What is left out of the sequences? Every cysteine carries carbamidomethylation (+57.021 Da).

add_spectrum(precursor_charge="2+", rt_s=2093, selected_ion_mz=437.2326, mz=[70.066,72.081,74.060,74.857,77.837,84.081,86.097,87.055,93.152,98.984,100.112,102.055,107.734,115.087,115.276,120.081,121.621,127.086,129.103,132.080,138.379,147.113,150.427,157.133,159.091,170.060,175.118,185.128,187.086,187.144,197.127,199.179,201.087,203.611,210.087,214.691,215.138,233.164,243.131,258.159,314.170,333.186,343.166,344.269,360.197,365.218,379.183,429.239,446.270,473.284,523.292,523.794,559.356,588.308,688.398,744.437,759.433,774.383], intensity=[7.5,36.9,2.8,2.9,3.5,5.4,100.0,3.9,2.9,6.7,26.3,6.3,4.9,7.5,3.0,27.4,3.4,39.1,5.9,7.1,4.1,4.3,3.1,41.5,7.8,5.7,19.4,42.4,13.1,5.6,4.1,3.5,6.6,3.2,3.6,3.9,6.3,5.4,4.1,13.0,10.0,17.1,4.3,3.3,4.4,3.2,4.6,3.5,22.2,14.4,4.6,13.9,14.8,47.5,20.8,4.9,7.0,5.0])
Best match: VWDINAR
Certainty: 95%
Alternative assignments: none
Precursor error: +0.2 ppm; Bonds covered: 5 of 6; Observed mass: 872.451 Da
Marked peaks: 72.081 [Imm-V] | 86.097 [Imm-L/I] | 87.055 [Imm-N] | 159.091 [Imm-W] | 175.118 [y1] | 258.159 [a2] | 360.197 [y3] | 379.183 [y6-NH3++] | 473.284 [y4] | 588.308 [y5] | 774.383 [y6]
Likely co-fragmented peptide: LAELIGTR (2+, m/z 436.76): 185.128 [b2] | 314.170 [b3] | 333.186 [y3] | 446.270 [y4] | 559.356 [y5] | 688.398 [y6] | 759.433 [y7]

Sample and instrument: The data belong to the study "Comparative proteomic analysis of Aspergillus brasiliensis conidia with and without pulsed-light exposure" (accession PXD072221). The sample was obtained from Aspergillus brasiliensis CBS 101740. Experimental condition: strain: CBS 101740; material: conidia; treatment: pulsed light; dose: 1.24 J/cm2. For digestion, trypsin was used. Data were collected on Q Exactive HF.